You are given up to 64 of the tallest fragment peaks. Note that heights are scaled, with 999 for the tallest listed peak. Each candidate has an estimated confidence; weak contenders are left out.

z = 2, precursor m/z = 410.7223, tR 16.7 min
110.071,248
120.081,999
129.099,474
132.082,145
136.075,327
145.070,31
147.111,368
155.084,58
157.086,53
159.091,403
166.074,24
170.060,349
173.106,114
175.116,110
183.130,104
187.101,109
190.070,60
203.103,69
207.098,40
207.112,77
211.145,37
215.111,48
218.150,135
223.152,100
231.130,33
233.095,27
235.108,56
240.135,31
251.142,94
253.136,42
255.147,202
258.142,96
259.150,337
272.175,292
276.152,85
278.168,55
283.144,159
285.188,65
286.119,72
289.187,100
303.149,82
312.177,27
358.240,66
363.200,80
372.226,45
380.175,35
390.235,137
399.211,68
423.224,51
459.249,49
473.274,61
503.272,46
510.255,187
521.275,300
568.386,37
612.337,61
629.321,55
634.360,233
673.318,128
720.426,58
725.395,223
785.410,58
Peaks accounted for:
147.111  y(1) +K
218.150  y(2) +A
289.187  y(3) +A
390.235  y(4) +T
521.275  y(5) +M
634.360  y(6) +I
372.226  y(4)-H2O
272.175  a(2)
159.091  W immonium
Putative peptide: WIMTAAK
P(correct): 0.99
Mods: none
Mass error: -1.5 ppm
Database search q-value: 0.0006
Stretches of unproven order: none

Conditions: Digestion protease: trypsin.